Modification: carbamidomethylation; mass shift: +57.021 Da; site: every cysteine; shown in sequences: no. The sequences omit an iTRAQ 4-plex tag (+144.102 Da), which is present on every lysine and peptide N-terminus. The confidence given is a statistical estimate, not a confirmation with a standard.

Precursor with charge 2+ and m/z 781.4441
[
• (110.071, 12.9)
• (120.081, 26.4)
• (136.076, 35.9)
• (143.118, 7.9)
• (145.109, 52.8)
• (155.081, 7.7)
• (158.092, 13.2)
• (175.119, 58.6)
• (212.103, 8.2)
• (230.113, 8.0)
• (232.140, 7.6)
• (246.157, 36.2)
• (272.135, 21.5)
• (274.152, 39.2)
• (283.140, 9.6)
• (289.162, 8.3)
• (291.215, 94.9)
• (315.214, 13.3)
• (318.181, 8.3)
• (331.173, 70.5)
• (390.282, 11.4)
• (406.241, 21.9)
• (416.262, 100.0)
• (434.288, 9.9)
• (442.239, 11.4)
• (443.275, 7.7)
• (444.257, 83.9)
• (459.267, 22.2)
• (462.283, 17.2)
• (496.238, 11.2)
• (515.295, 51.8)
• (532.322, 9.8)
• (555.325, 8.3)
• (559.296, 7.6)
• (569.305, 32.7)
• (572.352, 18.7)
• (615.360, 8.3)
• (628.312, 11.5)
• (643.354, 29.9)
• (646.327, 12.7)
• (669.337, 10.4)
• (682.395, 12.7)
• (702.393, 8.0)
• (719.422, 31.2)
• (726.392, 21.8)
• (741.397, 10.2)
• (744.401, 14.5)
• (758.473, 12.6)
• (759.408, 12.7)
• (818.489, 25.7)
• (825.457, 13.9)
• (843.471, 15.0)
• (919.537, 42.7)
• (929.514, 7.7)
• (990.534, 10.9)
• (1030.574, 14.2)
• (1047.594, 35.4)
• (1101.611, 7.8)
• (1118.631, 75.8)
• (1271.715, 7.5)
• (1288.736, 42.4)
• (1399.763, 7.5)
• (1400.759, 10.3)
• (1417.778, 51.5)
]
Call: EGIAQTVFLGLNR
Estimated probability: 0.99
Calculated monoisotopic mass: 1560.8746 Da
Backbone bonds with an ion: 11 of 12
Observed mass: 1560.874 Da
Identified fragments:
[
• (110.071, 12.9) <?>
• (120.081, 26.4) <imm F>
• (136.076, 35.9) <?>
• (143.118, 7.9) <?>
• (145.109, 52.8) <intact tag>
• (155.081, 7.7) <?>
• (158.092, 13.2) <y1-NH3>
• (175.119, 58.6) <y1>
• (212.103, 8.2) <internal QT-H2O>
• (230.113, 8.0) <internal QT>
• (232.140, 7.6) <?>
• (246.157, 36.2) <a1>
• (272.135, 21.5) <y2-NH3>
• (274.152, 39.2) <b1>
• (283.140, 9.6) <?>
• (289.162, 8.3) <y2>
• (291.215, 94.9) <?>
• (315.214, 13.3) <?>
• (318.181, 8.3) <internal FLG>
• (331.173, 70.5) <b2>
• (390.282, 11.4) <?>
• (406.241, 21.9) <?>
• (416.262, 100.0) <a3>
• (434.288, 9.9) <?>
• (442.239, 11.4) <y4-NH3>
• (443.275, 7.7) <?>
• (444.257, 83.9) <b3>
• (459.267, 22.2) <y4>
• (462.283, 17.2) <?>
• (496.238, 11.2) <?>
• (515.295, 51.8) <b4>
• (532.322, 9.8) <?>
• (555.325, 8.3) <y5-NH3>
• (559.296, 7.6) <?>
• (569.305, 32.7) <?>
• (572.352, 18.7) <y5>
• (615.360, 8.3) <a5>
• (628.312, 11.5) <?>
• (643.354, 29.9) <b5>
• (646.327, 12.7) <?>
• (669.337, 10.4) <?>
• (682.395, 12.7) <?>
• (702.393, 8.0) <y6-NH3>
• (719.422, 31.2) <y6>
• (726.392, 21.8) <b6-H2O>
• (741.397, 10.2) <?>
• (744.401, 14.5) <b6>
• (758.473, 12.6) <?>
• (759.408, 12.7) <?>
• (818.489, 25.7) <y7>
• (825.457, 13.9) <b7-H2O>
• (843.471, 15.0) <b7>
• (919.537, 42.7) <y8>
• (929.514, 7.7) <?>
• (990.534, 10.9) <b8>
• (1030.574, 14.2) <y9-NH3>
• (1047.594, 35.4) <y9>
• (1101.611, 7.8) <y10-NH3>
• (1118.631, 75.8) <y10>
• (1271.715, 7.5) <y12-NH3>
• (1288.736, 42.4) <y12>
• (1399.763, 7.5) <?>
• (1400.759, 10.3) <?>
• (1417.778, 51.5) <?>
]

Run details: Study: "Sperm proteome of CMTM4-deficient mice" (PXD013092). Species sampled: Mus musculus. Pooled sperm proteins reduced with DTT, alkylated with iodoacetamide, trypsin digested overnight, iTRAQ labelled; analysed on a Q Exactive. Sample details: material: sperm; itraq mix: Cmtm4 knockout and wild type. Protease: trypsin. The peptides were measured on Q Exactive.